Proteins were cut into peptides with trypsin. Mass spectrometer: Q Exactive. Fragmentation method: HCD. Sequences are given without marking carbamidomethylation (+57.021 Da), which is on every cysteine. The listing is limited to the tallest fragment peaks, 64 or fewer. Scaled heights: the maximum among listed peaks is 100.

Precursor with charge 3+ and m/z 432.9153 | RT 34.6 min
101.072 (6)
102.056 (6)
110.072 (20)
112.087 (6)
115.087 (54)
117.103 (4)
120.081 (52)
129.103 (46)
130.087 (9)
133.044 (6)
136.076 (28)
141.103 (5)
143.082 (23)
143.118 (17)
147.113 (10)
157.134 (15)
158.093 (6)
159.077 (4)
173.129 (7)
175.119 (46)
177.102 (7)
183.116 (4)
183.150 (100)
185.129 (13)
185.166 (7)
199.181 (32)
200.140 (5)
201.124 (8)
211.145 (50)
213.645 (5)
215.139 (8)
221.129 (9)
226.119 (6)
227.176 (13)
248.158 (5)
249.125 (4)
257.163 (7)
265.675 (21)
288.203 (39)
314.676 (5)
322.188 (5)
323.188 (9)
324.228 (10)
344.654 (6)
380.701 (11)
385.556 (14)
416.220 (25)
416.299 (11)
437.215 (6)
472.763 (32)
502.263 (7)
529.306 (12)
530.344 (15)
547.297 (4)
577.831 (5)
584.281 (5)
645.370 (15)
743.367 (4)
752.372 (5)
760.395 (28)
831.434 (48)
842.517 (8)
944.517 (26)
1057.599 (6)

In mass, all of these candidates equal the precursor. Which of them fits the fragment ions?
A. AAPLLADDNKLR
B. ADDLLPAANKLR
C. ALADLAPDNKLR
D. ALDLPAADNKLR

A fits best.

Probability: 99%
Fragment ions:
R-NH3 immonium	112.09
a2	115.09
b2	143.08
int(LA-CO)	157.13
y1-NH3	158.09
y1	175.12
int(PL-CO)	183.15
int(LA)	185.13
int(LL-CO)	199.18
y3-NH3 2+	200.14
int(PL)	211.15
int(LL)	227.18
y4-NH3 2+	257.16
y4 2+	265.68
y2	288.20
y5-NH3 2+	314.68
y5 2+	323.19
int(PLL)	324.23
y6 2+	380.70
y10 3+	385.56
y7 2+	416.22
y3	416.30
y8 2+	472.76
y9 2+	529.31
y4	530.34
y10 2+	577.83
y5	645.37
y6-NH3	743.37
y6	760.40
y7	831.43
y8	944.52
y9	1057.60